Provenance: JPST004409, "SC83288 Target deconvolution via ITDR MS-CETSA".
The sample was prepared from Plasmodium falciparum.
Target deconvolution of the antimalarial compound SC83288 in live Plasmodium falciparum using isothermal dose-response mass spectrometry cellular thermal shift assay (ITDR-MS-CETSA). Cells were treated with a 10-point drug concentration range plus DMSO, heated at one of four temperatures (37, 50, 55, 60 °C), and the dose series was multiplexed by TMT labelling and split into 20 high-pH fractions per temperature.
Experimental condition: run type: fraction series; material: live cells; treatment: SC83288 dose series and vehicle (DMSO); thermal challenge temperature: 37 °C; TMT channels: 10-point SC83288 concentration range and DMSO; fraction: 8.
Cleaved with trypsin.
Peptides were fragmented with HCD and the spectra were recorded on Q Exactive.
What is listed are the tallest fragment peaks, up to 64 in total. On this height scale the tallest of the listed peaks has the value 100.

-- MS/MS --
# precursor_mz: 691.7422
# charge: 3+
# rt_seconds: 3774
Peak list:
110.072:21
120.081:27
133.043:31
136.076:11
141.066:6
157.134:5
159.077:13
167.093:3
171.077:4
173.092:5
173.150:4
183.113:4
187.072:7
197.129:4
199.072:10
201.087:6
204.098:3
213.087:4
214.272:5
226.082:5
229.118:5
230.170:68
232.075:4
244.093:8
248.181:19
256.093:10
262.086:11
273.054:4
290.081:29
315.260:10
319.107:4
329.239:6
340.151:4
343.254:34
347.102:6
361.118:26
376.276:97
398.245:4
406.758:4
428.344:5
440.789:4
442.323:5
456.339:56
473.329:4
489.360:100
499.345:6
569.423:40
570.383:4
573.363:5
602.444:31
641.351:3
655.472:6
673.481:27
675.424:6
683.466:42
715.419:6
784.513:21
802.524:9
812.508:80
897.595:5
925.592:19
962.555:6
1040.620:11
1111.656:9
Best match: [TMT6plex]-LLLNEIN[Deamidated]AC[Carbamidomethyl]EAILK[TMT6plex]
Match confidence: confident
Modifications: a TMT 6/10/11-plex tag on the N-terminus, deamidation on N7, carbamidomethylation on C9 and a TMT 6/10/11-plex tag on K14
Explained intensity: 80%
Bond coverage: 13 of 13
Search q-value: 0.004
Protein match: glutamine--tRNA ligase (PF3D7_1331700, Q8IE10)
Residues: 53-66
Order taken from the database: none
Explained peaks: [(376.276, "y(1)"), (489.360, "y(2)"), (602.444, "y(3)"), (673.481, "y(4)"), (802.524, "y(5)"), (962.555, "y(6)"), (343.254, "b(1)"), (456.339, "b(2)"), (569.423, "b(3)"), (683.466, "b(4)"), (812.508, "b(5)"), (925.592, "b(6)"), (1040.620, "b(7)"), (1111.656, "b(8)"), (655.472, "y(4)-H2O"), (784.513, "y(5)-H2O"), (315.260, "a(1)"), (428.344, "a(2)"), (897.595, "a(6)"), (159.077, "int. N[Deamidated]A-CO"), (173.092, "int. EA-CO"), (187.072, "int. N[Deamidated]A"), (201.087, "int. EA"), (226.082, "int. NE-H2O"), (229.118, "int. IN[Deamidated]"), (232.075, "int. AC[Carbamidomethyl]"), (244.093, "int. NE"), (262.086, "int. C[Carbamidomethyl]E-CO"), (290.081, "int. C[Carbamidomethyl]E"), (347.102, "int. N[Deamidated]AC[Carbamidomethyl]"), (361.118, "int. AC[Carbamidomethyl]E"), (133.043, "Imm-C(cam)"), (230.170, "whole tag")]